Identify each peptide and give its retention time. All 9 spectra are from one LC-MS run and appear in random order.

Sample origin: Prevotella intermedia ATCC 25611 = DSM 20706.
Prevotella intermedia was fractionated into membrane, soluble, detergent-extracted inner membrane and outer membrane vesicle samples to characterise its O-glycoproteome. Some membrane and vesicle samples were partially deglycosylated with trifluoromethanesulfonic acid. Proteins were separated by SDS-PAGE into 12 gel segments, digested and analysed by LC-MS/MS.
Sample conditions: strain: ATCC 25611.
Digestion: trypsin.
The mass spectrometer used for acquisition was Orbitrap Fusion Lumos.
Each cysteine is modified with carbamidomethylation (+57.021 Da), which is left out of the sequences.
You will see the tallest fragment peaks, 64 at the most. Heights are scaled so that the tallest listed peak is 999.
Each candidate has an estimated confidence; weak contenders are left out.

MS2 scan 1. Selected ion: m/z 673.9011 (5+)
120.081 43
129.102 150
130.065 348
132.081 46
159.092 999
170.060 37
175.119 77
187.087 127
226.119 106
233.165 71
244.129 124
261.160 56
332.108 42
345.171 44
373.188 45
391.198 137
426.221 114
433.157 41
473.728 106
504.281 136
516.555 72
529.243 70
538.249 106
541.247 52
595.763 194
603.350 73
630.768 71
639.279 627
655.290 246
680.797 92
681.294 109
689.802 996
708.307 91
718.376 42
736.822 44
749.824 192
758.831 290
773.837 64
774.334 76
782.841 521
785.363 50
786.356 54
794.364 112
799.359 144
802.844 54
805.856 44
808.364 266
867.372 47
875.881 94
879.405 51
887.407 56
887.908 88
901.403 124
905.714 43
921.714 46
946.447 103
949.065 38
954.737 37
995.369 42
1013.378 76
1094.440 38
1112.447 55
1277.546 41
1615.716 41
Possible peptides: {"DKFIVDDENSHDTVWWTSDEYKNDNHR": "firm"}
Ion assignments: imm(F) 120.08; imm(W) 159.09; y1 175.12; b2-H2O 226.12; internal-FI-CO 233.17; b2 244.13; internal-FI 261.16; internal-SDE 332.11; b3-H2O 373.19; b3 391.20; y3 426.22; internal-TSDE 433.16; y7^2+ 473.73; b4 504.28; y8-H2O^2+ 529.24; y8^2+ 538.25; y4 541.25; y9^2+ 595.76; b5 603.35; y10-NH3^2+ 630.77; y10^2+ 639.28; y5 655.29; y11-H2O^2+ 680.80; y11-NH3^2+ 681.29; y11^2+ 689.80; b12^2+ 708.31; b6 718.38; b13-H2O^2+ 749.82; b13^2+ 758.83; y12-H2O^2+ 773.84; y12-NH3^2+ 774.33; y12^2+ 782.84; b14-H2O^2+ 799.36; b14^2+ 808.36; y13-NH3^2+ 867.37; y13^2+ 875.88; b15^2+ 901.40; y22^3+ 921.71; y7 946.45; y23^3+ 954.74; y10 1277.55; b14 1615.72
Retention time: 35.7 min

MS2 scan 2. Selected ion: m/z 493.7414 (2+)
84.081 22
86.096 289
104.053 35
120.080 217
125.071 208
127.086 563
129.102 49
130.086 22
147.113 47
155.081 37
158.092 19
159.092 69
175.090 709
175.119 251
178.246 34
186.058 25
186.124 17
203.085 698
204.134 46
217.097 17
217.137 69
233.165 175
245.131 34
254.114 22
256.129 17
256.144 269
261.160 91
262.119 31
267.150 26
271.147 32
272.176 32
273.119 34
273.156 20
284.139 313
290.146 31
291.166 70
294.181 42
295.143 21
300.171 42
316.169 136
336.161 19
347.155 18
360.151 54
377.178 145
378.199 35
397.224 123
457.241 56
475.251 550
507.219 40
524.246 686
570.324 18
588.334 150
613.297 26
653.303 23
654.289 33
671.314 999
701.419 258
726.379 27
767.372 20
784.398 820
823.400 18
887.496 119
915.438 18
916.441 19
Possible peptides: {"AMLFFSDR": "firm"}
Ion assignments: imm(L/I) 86.10; imm(M) 104.05; imm(F) 120.08; y1-NH3 158.09; a2 175.09; y1 175.12; b2 203.09; internal-ML-CO 217.14; internal-LF-CO 233.17; internal-ML 245.13; y4-NH3^2+ 254.11; internal-LF 261.16; internal-FF-CO 267.15; y2-NH3 273.12; y2 290.15; internal-FF 295.14; b3 316.17; y5^2+ 336.16; y3-NH3 360.15; y3 377.18; y4-NH3 507.22; y4 524.25; y5-H2O 653.30; y5-NH3 654.29; y5 671.31; y6-NH3 767.37; y6 784.40; y7 915.44; y7 iso1 916.44
Retention time: 43.2 min

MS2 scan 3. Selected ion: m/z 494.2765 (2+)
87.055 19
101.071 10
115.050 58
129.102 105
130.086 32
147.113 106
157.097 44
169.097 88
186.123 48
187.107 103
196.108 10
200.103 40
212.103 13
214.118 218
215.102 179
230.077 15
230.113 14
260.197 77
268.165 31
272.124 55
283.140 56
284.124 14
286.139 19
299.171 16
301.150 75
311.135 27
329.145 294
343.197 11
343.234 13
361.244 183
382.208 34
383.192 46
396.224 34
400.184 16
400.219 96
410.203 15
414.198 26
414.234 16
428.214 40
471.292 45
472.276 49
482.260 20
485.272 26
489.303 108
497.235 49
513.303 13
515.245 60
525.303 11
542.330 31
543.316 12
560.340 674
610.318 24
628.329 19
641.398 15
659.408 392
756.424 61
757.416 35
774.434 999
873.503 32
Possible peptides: {"GGVDVAQTLK": "firm"}
Ion assignments: a2 87.06; imm(Q) 101.07; b2 115.05; y1-H2O 129.10; y1-NH3 130.09; y1 147.11; internal-GV 157.10; a3 186.12; internal-VD-CO 187.11; b3-H2O 196.11; internal-AQ 200.10; internal-QT-H2O 212.10; b3 214.12; internal-VD 215.10; internal-QT 230.11; y2 260.20; internal-GVD 272.12; internal-DVA 286.14; internal-VAQ 299.17; a4 301.15; b4-H2O 311.14; b4 329.15; internal-QTL 343.20; y3-H2O 343.23; y3 361.24; a5 400.22; b5-H2O 410.20; internal-DVAQ 414.20; internal-AQTL 414.23; b5 428.21; y4-H2O 471.29; y4-NH3 472.28; prec-H2O^2+ 485.27; y4 489.30; y5-H2O 542.33; y5-NH3 543.32; y5 560.34; y6-H2O 641.40; y6 659.41; y7-H2O 756.42; y7 774.43; y8 873.50
Retention time: 29.5 min

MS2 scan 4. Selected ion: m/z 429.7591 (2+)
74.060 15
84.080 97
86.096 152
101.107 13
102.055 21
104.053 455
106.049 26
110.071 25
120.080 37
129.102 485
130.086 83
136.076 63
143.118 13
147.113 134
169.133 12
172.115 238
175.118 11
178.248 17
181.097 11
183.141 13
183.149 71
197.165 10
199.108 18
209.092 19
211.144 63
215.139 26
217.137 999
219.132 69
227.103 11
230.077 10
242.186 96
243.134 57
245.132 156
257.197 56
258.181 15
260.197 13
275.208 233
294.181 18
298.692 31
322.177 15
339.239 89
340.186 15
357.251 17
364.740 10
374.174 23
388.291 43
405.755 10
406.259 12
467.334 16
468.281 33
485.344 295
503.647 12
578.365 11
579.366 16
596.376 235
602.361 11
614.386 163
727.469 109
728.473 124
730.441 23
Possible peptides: {"MIEPIKK": "firm"}
Ion assignments: imm(K-NH3) 84.08; imm(L/I) 86.10; imm(K) 101.11; imm(E) 102.06; imm(M) 104.05; y1-H2O 129.10; y1-NH3 130.09; y1 147.11; internal-PI-CO 183.15; internal-EP-CO 199.11; internal-EP-H2O 209.09; internal-PI 211.14; internal-IE-CO 215.14; a2 217.14; internal-EP 227.10; internal-IK 242.19; internal-IE 243.13; b2 245.13; y2-H2O 257.20; y2-NH3 258.18; y2 275.21; y5-H2O^2+ 298.69; internal-IEP-H2O 322.18; internal-PIK 339.24; internal-IEP 340.19; b3 374.17; y3 388.29; y4-H2O 467.33; internal-EPIK 468.28; y4 485.34; y5-H2O 596.38; y5 614.39; y6 727.47
Retention time: 22.6 min

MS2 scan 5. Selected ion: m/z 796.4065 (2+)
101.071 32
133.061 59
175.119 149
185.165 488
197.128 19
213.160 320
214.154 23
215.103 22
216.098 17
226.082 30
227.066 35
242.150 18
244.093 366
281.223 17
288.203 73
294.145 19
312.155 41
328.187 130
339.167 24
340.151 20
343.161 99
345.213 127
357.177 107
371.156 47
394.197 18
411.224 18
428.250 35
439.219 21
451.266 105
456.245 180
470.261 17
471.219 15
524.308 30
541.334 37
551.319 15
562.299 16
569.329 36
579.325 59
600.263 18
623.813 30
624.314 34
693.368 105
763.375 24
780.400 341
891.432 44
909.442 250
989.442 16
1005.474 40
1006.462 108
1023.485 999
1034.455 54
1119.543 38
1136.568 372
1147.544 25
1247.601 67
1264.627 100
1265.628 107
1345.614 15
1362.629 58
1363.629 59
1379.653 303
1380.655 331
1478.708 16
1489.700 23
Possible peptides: {"LVDQINESNQYIR": "firm"}
Ion assignments: imm(Q) 101.07; y1 175.12; a2 185.17; b2 213.16; internal-QI-CO 214.15; internal-VD 215.10; internal-DQ-CO 216.10; internal-QI 242.15; internal-DQ 244.09; y2 288.20; b3 328.19; internal-VDQ 343.16; internal-DQI 357.18; a4 428.25; b4-NH3 439.22; y3 451.27; b4 456.25; internal-DQIN 471.22; a5 541.33; b5-H2O 551.32; y4-NH3 562.30; b5 569.33; y4 579.33; y10-H2O^2+ 623.81; y10-H2O^2+ iso1 624.31; y5 693.37; y6-NH3 763.38; y6 780.40; y7-H2O 891.43; y7 909.44; y8-H2O 1005.47; y8-NH3 1006.46; y8 1023.49; y9-NH3 1119.54; y9 1136.57; y10-NH3 1247.60; y10 1264.63; y10 iso1 1265.63; y11-NH3 1362.63; y11-NH3 iso1 1363.63; y11 1379.65; y11 iso1 1380.66
Retention time: 35.0 min

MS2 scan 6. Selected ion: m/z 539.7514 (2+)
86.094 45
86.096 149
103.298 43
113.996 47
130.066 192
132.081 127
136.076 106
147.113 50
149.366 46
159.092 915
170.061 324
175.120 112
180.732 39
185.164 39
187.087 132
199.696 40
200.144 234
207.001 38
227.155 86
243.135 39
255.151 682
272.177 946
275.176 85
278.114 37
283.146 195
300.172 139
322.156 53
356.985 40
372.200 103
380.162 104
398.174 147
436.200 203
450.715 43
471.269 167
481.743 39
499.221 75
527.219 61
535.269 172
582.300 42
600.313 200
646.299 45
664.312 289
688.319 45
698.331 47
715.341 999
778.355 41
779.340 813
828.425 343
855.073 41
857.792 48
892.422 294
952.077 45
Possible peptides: {"WLDEVNM(ox)R": "firm"}
Ion assignments: imm(L/I) 86.10; imm(W) 159.09; y1 175.12; a2 272.18; b2 300.17; y2 322.16; y3-CH4SO 372.20; y3 436.20; y4-CH4SO 471.27; y4 535.27; y5-CH4SO 600.31; y5-H2O 646.30; y5 664.31; y6-CH4SO 715.34; y6 779.34; y7-CH4SO 828.43; y7 892.42
Retention time: 31.7 min

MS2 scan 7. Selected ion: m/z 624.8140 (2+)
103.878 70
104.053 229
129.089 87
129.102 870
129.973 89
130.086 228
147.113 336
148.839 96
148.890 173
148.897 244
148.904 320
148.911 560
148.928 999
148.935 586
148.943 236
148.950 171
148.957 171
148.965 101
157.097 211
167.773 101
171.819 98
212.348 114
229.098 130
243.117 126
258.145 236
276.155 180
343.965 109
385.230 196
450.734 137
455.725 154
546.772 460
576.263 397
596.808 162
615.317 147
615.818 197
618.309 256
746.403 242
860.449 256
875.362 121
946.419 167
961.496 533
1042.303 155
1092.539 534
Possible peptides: {"GVMTNKEAAAEK": "firm"}
Ion assignments: imm(M) 104.05; a2 129.10; y1-NH3 130.09; y1 147.11; b2 157.10; y2-H2O 258.15; y2 276.16; y10^2+ 546.77; y6 618.31; y7 746.40; y8 860.45; y9 961.50; y10 1092.54
Retention time: 19.0 min

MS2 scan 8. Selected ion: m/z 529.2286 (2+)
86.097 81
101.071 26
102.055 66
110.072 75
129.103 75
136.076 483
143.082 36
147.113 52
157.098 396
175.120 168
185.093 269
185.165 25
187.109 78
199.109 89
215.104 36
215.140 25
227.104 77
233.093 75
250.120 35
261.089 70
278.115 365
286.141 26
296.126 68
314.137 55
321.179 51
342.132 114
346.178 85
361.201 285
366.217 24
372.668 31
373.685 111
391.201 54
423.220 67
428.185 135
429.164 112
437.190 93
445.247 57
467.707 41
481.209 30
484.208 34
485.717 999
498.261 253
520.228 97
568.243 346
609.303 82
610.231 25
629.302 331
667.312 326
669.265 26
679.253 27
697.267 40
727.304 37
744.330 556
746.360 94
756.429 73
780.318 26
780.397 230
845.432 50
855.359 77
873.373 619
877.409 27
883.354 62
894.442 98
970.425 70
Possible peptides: {"SPEDMHWR": "firm"}
Ion assignments: imm(E) 102.06; imm(H) 110.07; a2 157.10; y1 175.12; b2 185.09; internal-PE-CO 199.11; internal-PE 227.10; a3 286.14; b3-H2O 296.13; b3 314.14; internal-PED 342.13; y2 361.20; y5^2+ 372.67; y6-H2O^2+ 428.19; b4 429.16; y6^2+ 437.19; y7^2+ 485.72; y3 498.26; prec-H2O^2+ 520.23; internal-PEDMH 610.23; y4 629.30; b6-H2O 679.25; b6 697.27; y5-NH3 727.30; y5 744.33; y6-H2O 855.36; y6 873.37; b7 883.35; y7 970.43
Probable second peptide in the scan: YNIVSCSSK, charge 2, m/z 529.25; its peaks: y1 147.11; b2 278.12; y3 321.18; b3 391.20; y4 481.21; y5 568.24; y6 667.31; y7 780.40; y8 894.44
Retention time: 25.3 min

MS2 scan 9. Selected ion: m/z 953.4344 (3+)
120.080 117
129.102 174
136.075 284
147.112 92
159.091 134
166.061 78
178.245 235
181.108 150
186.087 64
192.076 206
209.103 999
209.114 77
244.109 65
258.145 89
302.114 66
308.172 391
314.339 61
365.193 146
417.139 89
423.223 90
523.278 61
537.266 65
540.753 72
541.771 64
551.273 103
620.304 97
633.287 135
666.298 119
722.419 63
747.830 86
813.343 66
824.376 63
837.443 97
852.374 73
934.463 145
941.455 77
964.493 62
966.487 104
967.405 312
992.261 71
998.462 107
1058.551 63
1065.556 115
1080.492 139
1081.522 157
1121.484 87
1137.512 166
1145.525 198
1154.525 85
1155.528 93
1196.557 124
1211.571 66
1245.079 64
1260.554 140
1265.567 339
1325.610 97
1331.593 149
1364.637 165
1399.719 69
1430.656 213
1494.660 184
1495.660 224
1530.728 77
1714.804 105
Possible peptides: {"AHVGWDWDLGQVYADFGKEM(ox)NFEK": "firm"}
Ion assignments: imm(F) 120.08; y1-H2O 129.10; imm(Y) 136.08; y1 147.11; imm(W) 159.09; a2 181.11; internal-GQ 186.09; b2 209.10; internal-GW 244.11; y2-H2O 258.15; internal-WD 302.11; b3 308.17; b4 365.19; internal-DWD 417.14; y3 423.22; a5 523.28; y4 537.27; b9^2+ 540.75; b5 551.27; y5-CH4SO 620.30; b11^2+ 633.29; b6 666.30; y12^2+ 747.83; y6 813.34; b7 852.37; y8-CH4SO 934.46; b8 967.41; y8 998.46; b9 1080.49; b10 1137.51; y9 1145.53; y19^2+ 1154.53; y10-CH4SO 1196.56; y10 1260.55; b11 1265.57; y22^2+ 1325.61; y11 1331.59; b12 1364.64; y12-CH4SO 1430.66; y12 1494.66; y12 iso1 1495.66; y15-CH4SO 1714.80
Retention time: 49.0 min